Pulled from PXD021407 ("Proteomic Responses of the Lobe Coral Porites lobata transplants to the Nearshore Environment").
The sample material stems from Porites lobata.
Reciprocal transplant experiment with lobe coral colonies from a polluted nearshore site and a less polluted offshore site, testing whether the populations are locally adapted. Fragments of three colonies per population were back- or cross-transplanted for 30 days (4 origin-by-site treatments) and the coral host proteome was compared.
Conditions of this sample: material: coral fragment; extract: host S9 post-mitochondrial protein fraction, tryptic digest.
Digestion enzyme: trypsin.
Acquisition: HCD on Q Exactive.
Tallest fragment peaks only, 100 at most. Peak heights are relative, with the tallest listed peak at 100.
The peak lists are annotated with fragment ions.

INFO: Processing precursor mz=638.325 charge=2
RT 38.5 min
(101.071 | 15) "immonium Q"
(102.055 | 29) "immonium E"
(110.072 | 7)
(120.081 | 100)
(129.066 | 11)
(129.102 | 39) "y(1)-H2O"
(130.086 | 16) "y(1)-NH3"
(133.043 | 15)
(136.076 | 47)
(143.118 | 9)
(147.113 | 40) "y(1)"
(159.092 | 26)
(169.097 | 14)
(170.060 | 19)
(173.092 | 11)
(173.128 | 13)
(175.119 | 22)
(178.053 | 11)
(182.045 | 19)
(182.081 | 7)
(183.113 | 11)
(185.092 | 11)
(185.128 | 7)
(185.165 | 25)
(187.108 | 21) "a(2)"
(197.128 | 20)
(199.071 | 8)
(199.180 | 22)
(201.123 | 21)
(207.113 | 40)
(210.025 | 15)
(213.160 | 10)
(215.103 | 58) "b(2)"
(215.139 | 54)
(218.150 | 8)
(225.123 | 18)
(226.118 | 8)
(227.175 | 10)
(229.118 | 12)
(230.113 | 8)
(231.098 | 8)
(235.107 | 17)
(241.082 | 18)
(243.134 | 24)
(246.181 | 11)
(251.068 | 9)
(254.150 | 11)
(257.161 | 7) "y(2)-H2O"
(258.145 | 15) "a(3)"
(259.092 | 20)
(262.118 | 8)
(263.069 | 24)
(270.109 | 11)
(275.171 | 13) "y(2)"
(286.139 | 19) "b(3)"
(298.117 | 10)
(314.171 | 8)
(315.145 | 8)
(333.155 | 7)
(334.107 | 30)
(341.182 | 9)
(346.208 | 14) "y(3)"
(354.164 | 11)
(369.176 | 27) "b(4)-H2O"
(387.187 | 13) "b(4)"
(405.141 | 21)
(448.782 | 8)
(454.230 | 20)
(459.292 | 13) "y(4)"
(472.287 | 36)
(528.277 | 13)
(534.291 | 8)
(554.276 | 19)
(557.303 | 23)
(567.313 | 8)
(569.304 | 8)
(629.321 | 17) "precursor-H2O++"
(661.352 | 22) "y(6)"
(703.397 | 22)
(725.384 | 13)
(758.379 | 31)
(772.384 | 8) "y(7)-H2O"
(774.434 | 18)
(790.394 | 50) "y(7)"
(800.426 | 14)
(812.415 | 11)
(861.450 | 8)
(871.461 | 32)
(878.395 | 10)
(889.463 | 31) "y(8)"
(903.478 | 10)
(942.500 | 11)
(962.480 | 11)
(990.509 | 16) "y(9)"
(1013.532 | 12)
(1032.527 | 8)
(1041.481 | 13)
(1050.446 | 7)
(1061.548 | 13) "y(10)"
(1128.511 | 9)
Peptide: VDATVESDLAQK 99%
Elemental formula: C53H90N14O22; Intensity explained: 28%; Bond coverage: 9 of 11; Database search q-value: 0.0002; Order not fixed by the main ion series: V1-D2, S7-D8